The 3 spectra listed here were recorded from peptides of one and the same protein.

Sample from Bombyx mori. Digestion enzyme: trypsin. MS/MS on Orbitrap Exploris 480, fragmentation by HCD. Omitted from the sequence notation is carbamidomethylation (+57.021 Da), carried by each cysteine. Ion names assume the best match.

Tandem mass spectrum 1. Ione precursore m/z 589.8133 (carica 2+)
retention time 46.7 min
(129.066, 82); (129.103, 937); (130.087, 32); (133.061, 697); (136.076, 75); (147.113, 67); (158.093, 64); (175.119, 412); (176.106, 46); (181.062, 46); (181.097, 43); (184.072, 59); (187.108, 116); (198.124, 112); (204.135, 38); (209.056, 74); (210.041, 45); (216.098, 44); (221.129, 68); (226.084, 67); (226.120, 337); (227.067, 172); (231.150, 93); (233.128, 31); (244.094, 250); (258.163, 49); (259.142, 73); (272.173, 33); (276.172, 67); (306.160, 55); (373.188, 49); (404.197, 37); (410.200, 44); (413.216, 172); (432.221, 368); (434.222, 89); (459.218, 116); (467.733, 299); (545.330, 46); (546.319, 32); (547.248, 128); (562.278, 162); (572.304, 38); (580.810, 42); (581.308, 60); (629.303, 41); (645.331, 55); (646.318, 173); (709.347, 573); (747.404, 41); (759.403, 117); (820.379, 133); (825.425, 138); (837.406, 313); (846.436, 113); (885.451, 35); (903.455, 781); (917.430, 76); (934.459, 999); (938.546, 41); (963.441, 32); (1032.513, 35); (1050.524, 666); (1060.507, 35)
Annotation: 175.119 [y1] | 432.221 [y4] | 547.248 [y5] | 646.318 [y6] | 759.403 [y7] | 846.436 [y8] | 903.455 [y9] | 1050.524 [y10] | 276.172 [b2] | 747.404 [b7] | 158.093 [y1-NH3] | 885.451 [y9-H2O] | 1032.513 [y10-H2O] | 258.163 [b2-H2O] | 259.142 [b2-NH3] | 580.810 [parent-H2O(2+)] | 244.094 [int(DGA)]
Match: KFGSLVDGAER, 0.99

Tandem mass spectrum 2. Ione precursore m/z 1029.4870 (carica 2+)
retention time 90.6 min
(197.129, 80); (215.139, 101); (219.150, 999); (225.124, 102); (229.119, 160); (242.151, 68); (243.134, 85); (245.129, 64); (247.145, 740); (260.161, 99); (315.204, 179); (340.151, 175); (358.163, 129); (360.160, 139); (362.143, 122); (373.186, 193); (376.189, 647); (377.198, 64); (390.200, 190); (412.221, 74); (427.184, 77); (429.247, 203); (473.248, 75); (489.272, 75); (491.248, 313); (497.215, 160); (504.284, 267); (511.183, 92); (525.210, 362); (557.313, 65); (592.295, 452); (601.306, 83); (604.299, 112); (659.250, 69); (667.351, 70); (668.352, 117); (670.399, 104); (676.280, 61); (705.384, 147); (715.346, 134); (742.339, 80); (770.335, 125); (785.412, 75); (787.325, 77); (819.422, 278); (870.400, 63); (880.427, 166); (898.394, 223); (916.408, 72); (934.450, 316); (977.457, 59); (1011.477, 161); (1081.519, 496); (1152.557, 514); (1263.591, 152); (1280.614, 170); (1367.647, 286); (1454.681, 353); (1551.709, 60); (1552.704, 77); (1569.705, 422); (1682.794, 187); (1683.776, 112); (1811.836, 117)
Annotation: 390.200 [y3] | 491.248 [y4] | 592.295 [y5] | 705.384 [y6] | 819.422 [y7] | 934.450 [y8] | 1081.519 [y9] | 1152.557 [y10] | 1280.614 [y11] | 1367.647 [y12] | 1454.681 [y13] | 1569.705 [y14] | 1682.794 [y15] | 1811.836 [y16] | 247.145 [b2] | 376.189 [b3] | 489.272 [b4] | 604.299 [b5] | 977.457 [b9] | 1263.591 [y11-NH3] | 1551.709 [y14-H2O] | 219.150 [a2] | 197.129 [int(LT-H2O)] | 215.139 [int(LT)] | 225.124 [int(EL-H2O)] | 229.119 [int(VE)] | 243.134 [int(EL)] | 340.151 [int(ELD-H2O)] | 358.163 [int(ELD)] | 1552.704 [y14-H2O+i]
Match: FVELDSSQAFDNLTTNEK, 0.99

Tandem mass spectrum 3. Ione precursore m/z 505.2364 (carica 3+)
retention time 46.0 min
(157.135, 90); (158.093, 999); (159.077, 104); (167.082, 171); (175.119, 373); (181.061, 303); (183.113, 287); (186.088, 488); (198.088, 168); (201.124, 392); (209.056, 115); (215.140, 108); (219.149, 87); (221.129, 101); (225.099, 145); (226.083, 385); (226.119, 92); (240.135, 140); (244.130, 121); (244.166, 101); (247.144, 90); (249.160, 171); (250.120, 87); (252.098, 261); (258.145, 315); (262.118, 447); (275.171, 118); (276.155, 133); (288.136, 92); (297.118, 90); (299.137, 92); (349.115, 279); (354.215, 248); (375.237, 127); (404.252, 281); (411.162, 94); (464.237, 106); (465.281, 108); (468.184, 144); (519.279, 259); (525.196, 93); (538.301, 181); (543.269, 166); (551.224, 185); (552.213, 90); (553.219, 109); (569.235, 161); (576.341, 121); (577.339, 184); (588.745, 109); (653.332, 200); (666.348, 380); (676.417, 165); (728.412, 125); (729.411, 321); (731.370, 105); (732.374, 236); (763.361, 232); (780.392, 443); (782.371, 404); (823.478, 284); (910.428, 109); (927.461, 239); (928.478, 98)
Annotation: 276.155 [y2] | 404.252 [y3] | 519.279 [y4] | 666.348 [y5] | 780.392 [y6] | 927.461 [y7] | 464.237 [y7(2+)] | 543.269 [y9(2+)] | 258.145 [y2-H2O] | 763.361 [y6-NH3] | 910.428 [y7-NH3] | 225.099 [b2-H2O] | 226.083 [b2-NH3] | 297.118 [b3-NH3] | 411.162 [b4-H2O] | 468.184 [b5-H2O] | 569.235 [b6-H2O]
Match: QNADGTFNFDKEK, 0.99

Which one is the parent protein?
Dipeptidyl peptidase 3 (101739960, A0A8R1WH64).

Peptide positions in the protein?
FVELDSSQAFDNLTTNEK (60-77), KFGSLVDGAER (383-393), QNADGTFNFDKEK (502-514).

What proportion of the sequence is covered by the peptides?
The sequence coverage is 42 of 766 residues, equal to 5%.